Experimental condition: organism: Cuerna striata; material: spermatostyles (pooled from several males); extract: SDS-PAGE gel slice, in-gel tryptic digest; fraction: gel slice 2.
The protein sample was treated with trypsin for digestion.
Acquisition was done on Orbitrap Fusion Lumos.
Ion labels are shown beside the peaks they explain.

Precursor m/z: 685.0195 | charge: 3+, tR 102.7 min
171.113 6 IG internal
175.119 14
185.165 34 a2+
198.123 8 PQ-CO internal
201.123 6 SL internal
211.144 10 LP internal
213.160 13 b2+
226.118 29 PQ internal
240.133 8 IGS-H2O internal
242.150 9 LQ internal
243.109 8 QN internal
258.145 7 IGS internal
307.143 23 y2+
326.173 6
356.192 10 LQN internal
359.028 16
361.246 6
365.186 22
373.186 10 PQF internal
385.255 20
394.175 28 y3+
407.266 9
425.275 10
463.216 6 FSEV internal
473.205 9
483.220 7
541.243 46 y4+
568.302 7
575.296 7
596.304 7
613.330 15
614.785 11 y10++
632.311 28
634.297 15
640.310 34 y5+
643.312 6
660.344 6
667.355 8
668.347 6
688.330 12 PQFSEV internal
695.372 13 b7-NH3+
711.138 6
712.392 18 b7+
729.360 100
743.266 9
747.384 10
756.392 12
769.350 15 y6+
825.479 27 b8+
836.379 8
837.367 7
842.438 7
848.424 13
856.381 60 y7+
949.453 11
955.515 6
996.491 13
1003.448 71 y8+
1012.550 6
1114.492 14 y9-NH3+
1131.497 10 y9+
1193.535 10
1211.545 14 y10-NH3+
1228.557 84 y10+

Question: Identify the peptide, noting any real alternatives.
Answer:
1. VIGSLQNLPQFSEVFSC(+57.02)K (confidence 99%)

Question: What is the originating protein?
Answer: Peptidase M13 C-terminal domain-containing protein (g.26127, A0A1B6EU82, Cuerna arida), residues 602 to 619.

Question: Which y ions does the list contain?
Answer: y2, y3, y4, y5, y6, y7, y8, y9 and y10.

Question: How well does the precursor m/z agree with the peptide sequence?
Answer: The calculated m/z is 685.0189, so the error is +0.8 ppm.